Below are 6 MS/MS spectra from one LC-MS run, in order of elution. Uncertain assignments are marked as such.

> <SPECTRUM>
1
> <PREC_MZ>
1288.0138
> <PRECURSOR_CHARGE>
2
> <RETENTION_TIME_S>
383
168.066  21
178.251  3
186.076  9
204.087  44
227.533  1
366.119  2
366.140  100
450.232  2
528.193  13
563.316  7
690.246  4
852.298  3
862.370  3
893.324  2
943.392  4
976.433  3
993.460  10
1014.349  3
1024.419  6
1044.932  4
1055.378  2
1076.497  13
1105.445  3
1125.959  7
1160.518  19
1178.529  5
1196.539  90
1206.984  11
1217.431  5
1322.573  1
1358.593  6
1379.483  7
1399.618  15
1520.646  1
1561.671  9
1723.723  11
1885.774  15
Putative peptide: N[Glycan:HexNAc3Hex6]NSDISSTR
Match confidence: 90%
Next best: nothing close
Molecular formula: C97H163N17O63; Mass error: +2.2 ppm; Bond coverage: 2 of 8; Neutral mass: 2574.013 Da; Order not shown by the fragments: N1-D4, S6-R9
Labelled peaks: 366.140: oxonium HexHexNAc, 1196.539: Y1+, 204.087: oxonium HexNAc, 168.066: oxonium HexNAc-2H2O, 1885.774: Y5+, 1399.618: Y2+, 528.193: oxonium Hex2HexNAc, 1723.723: Y4+, 993.460: Y0+, 186.076: oxonium HexNAc-H2O, 1561.671: Y3+, 563.316: y5+, 943.392: Y5++, 862.370: Y4++, 450.232: y4+

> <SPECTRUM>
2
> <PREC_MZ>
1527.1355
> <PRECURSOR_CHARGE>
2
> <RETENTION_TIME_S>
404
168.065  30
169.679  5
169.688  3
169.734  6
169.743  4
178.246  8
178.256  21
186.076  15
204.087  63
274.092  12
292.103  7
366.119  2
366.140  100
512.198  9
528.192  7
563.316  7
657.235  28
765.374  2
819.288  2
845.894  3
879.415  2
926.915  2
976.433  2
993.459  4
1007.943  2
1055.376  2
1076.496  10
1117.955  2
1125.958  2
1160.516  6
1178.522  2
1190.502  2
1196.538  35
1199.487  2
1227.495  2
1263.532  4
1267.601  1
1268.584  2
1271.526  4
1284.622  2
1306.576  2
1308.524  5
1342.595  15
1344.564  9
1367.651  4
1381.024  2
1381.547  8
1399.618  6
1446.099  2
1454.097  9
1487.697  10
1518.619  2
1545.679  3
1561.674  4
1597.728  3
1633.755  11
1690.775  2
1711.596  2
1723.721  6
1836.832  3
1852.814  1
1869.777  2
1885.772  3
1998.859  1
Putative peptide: YKNNSDISSTR plus an N-glycan near 1769 Da; its composition is open
Match confidence: 90%
Next best: nothing close
Neutral mass: 3052.256 Da
Labelled peaks: 366.140: oxonium HexHexNAc, 204.087: oxonium HexNAc, 168.065: oxonium HexNAc-2H2O, 186.076: oxonium HexNAc-H2O, 1633.755: Y1+Fuc+, 1487.697: Y1+, 512.198: oxonium HexHexNAcFuc, 563.316: y5+, 528.192: oxonium Hex2HexNAc, 993.459: y9+, 1836.832: Y2+Fuc+, 845.894: Y2++, 1007.943: Y4++, 926.915: Y3++, 1690.775: Y2+, 879.415: y8+, 1284.622: Y0+, 765.374: y7+, 976.433: y9-NH3+, 1852.814: Y3+

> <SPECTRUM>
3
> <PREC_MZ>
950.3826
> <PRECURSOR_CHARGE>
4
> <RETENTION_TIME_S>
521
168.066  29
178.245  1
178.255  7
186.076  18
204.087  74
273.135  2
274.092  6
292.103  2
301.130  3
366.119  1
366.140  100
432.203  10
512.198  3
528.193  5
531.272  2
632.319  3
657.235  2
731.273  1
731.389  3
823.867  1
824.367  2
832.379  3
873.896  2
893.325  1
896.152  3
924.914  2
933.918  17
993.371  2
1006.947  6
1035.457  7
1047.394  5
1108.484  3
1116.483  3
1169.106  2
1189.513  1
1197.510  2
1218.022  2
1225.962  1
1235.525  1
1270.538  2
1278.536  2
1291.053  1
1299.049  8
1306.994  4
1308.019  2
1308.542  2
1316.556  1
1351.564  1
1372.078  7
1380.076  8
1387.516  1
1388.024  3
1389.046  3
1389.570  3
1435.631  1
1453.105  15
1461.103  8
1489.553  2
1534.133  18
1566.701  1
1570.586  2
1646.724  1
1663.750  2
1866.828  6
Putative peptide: HYTNSSQDVTVPC[Carbamidomethyl]R with an N-glycan of about 2134 Da, composition not settled, taking the precursor as the M+1 isotope peak
Match confidence: 90%
Next best: nothing close
Neutral mass: 3797.501 Da
Labelled peaks: 366.140: oxonium HexHexNAc, 204.087: oxonium HexNAc, 168.066: oxonium HexNAc-2H2O, 186.076: oxonium HexNAc-H2O, 933.918: Y1++, 432.203: y3+, 1035.457: Y2++, 1006.947: Y1+Fuc++, 1866.828: Y1+, 528.193: oxonium Hex2HexNAc, 832.379: Y0++, 1116.483: Y3++, 301.130: b2+, 512.198: oxonium HexHexNAcFuc, 731.389: y6+, 632.319: y5+, 1108.484: Y2+Fuc++, 1197.510: Y4++, 273.135: a2+, 1663.750: Y0+, 1278.536: Y5++, 531.272: y4+

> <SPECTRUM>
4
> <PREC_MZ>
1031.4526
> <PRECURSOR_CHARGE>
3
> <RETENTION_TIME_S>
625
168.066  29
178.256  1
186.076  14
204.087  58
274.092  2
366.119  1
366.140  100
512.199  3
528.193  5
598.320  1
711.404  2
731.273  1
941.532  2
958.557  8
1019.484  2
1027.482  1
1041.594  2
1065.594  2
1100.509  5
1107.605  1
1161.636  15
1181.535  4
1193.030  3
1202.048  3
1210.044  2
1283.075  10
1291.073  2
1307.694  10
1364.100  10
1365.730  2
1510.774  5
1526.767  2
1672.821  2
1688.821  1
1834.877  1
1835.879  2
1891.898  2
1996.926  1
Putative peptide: TPLTAN[Glycan:HexNAc5Hex6Fuc1]ITK
Match confidence: 90%
Next best: nothing close
Molecular formula: C124H210N16O73; Mass error: +4.8 ppm; Bond coverage: 2 of 8; Neutral mass: 3091.336 Da; Order not shown by the fragments: T1-N6, T8-K9
Labelled peaks: 366.140: oxonium HexHexNAc, 204.087: oxonium HexNAc, 168.066: oxonium HexNAc-2H2O, 1161.636: Y1+, 186.076: oxonium HexNAc-H2O, 1307.694: Y1+Fuc+, 958.557: Y0+, 1510.774: Y2+Fuc+, 528.193: oxonium Hex2HexNAc, 512.199: oxonium HexHexNAcFuc, 711.404: b7+, 1526.767: Y3+, 1688.821: Y4+, 598.320: b6+

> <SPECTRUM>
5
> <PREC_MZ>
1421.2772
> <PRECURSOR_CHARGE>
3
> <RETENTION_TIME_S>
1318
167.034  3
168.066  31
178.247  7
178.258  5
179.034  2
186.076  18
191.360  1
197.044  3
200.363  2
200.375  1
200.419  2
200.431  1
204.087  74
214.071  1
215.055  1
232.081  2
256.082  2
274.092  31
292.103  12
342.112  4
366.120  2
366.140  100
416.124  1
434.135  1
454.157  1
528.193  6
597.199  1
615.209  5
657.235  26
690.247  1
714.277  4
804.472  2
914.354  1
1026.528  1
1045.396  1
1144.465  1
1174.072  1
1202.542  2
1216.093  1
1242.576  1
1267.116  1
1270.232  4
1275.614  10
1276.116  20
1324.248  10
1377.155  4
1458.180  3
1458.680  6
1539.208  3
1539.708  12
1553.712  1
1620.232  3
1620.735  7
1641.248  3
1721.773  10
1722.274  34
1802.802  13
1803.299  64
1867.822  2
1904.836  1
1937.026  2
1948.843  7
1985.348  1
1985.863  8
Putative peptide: LAGKPTHVN[Glycan:HexNAc4Hex5NeuAc1]VSVVMAEVDGTC[Carbamidomethyl]Y at M+1
Match confidence: 90%
Next best: nothing close
Molecular formula: C174H282N32O86S2; Bond coverage: 7 of 21; Neutral mass: 4260.810 Da (M+1 peak); Order not shown by the fragments: L1-V8, N9-V12, A15-E16, D18-T20, C21-Y22
Labelled peaks: 366.140: oxonium HexHexNAc, 204.087: oxonium HexNAc, 274.092: oxonium NeuAc-H2O, 168.066: oxonium HexNAc-2H2O, 657.235: oxonium HexHexNAcNeuAc, 1276.116: Y1++ 13C, 186.076: oxonium HexNAc-H2O, 1539.708: Y4++ 13C, 292.103: oxonium NeuAc, 1275.614: Y1++, 1620.735: Y5++ 13C, 528.193: oxonium Hex2HexNAc, 1458.680: Y3++ 13C, 615.209: y5+, 1377.155: Y2++, 714.277: y6+, 342.112: y2+, 1539.208: Y4++, 1458.180: Y3++, 1620.232: Y5++, 804.472: b8+, 434.135: internal DGTC[Carbamidomethyl], 1045.396: y9+, 1144.465: y10+, 914.354: y8+, 597.199: y5-H2O+, 1174.072: Y0++

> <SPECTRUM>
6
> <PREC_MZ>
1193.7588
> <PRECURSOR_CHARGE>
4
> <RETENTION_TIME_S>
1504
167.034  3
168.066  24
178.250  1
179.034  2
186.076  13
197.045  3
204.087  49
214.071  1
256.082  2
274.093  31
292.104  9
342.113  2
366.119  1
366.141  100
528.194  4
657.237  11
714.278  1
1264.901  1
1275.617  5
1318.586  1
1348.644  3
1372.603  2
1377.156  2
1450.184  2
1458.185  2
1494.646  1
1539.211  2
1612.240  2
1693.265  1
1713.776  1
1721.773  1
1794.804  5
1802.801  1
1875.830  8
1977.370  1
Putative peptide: none found
Neutral mass: 4771.006 Da

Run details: Species of origin: Homo sapiens. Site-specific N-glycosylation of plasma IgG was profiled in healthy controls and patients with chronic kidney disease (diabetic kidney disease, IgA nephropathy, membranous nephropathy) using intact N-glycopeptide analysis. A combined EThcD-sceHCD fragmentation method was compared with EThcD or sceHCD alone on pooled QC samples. The proteins underwent trypsin digestion. Setup: Orbitrap Fusion Lumos, HCD.